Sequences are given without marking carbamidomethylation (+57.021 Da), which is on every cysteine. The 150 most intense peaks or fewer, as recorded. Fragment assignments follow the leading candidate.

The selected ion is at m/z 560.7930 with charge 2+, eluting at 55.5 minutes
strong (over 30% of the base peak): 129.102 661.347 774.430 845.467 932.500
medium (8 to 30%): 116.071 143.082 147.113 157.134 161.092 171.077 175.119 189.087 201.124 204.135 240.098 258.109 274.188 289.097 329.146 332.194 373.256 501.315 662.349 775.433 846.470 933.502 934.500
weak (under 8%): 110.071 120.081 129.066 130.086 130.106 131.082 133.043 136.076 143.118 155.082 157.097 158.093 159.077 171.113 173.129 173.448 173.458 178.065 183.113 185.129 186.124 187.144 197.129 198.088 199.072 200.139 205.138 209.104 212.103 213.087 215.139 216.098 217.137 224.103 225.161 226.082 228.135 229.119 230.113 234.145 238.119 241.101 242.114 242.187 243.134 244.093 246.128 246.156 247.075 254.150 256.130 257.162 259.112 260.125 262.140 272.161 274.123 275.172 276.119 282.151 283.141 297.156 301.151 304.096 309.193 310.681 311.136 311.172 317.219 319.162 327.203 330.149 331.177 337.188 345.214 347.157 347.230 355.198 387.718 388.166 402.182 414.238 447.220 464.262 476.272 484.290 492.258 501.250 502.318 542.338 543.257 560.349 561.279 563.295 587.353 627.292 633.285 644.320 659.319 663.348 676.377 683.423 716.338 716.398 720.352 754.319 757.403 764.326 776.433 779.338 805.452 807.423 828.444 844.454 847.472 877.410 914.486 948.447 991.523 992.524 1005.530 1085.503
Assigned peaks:
y1 +R	175.119
y2 +V	274.188
y3 +V	373.256
y4 +Q	501.315
y5 +C	661.347
y5^2+	331.177
y6 +I	774.430
y6^2+	387.718
y7 +A	845.467
y8 +S	932.500
b2 +ST	189.087
b3 +S	276.119
b4 +A	347.157
y1-17	158.093
y2-17	257.162
y4-17	484.290
y5-17	644.320
y6-17	757.403
y7-17	828.444
y8-18	914.486
b2-18	171.077
b3-18	258.109
b4-18	329.146
a2	161.092
a4	319.162
int. SA-28	131.082
int. AI-28	157.134
int. SA	159.077
int. AI	185.129
int. QV-28	200.139
int. QV	228.135
int. TSA-18	242.114
int. IC-28	246.128
int. SAI-18	254.150
int. TSA	260.125
int. SAI	272.161
int. IC	274.123
int. CQ	289.097
int. QVV	327.203
int. CQV	388.166
int. ICQ	402.182
int. ICQV	501.250
Imm-C(cam)	133.043
b3-18 iso1	259.112
b4-18 iso1	330.149
y4 iso1	502.318
y5 iso1	662.349
y5 iso2	663.348
y6 iso1	775.433
y6 iso2	776.433
y7 iso1	846.470
y7 iso2	847.472
y8 iso1	933.502
y8 iso2	934.500
Peptide matches: {"STSAICQVVR": "confident"}
Formula: C45H81N15O16S; Error: +0.7 ppm; Matched intensity: 60%; Cleavages seen: 8 of 9; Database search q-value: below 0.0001; Protein's organism: Fusobacterium nucleatum; Measured neutral mass: 1119.571 Da; Residues whose order the peaks leave open: S1-T2

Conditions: Sampled organism(s): Fusobacterium nucleatum subsp. nucleatum ATCC 23726. Recorded for this sample: strain: ATCC 23726; material: cells; genome: NZ_CP028109.1. Enzyme used for proteolysis: trypsin. Fragmentation was carried out by HCD, with Orbitrap Fusion as the instrument.